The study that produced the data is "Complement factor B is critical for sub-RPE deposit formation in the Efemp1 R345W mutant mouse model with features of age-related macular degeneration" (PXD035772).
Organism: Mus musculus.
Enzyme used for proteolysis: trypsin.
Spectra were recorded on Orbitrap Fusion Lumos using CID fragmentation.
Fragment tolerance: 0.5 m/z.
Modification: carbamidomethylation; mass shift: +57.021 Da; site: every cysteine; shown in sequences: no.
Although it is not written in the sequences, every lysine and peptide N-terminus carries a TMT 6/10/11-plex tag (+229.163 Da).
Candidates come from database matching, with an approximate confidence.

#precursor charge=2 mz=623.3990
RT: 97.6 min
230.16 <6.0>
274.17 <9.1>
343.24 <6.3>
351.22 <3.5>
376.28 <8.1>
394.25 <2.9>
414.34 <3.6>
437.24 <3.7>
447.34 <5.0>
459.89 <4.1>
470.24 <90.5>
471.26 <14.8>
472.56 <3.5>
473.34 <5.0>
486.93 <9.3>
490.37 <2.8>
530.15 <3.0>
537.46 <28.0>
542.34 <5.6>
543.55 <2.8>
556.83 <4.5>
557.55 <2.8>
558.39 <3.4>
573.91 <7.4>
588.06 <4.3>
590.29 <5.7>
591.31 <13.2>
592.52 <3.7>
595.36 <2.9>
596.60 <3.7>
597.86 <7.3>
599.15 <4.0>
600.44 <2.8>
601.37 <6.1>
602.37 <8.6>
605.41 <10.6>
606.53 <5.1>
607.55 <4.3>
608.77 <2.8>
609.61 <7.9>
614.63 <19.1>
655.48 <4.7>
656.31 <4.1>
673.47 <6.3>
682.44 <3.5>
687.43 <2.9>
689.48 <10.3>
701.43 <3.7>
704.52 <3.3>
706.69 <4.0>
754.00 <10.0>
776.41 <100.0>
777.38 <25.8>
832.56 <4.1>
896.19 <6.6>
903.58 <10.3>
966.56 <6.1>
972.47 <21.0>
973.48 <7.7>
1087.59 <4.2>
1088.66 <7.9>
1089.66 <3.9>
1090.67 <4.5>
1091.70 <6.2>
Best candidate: LAQITNK - strong
Formula: C50[13C]8H102N12[15N]2O15; From protein: Intraflagellar transport protein 52 homolog (Ift52, Q62559); Location: 368-374; Species: Mus musculus; Neutral mass: 1244.783 Da; Order taken from the database: none
Assigned peaks:
376.28 → y1
490.37 → y2
591.31 → y3
704.52 → y4
832.56 → y5
903.58 → y6
343.24 → b1
414.34 → b2
542.34 → b3
655.48 → b4
473.34 → y2-NH3
687.43 → y4-NH3
614.63 → p-H2O++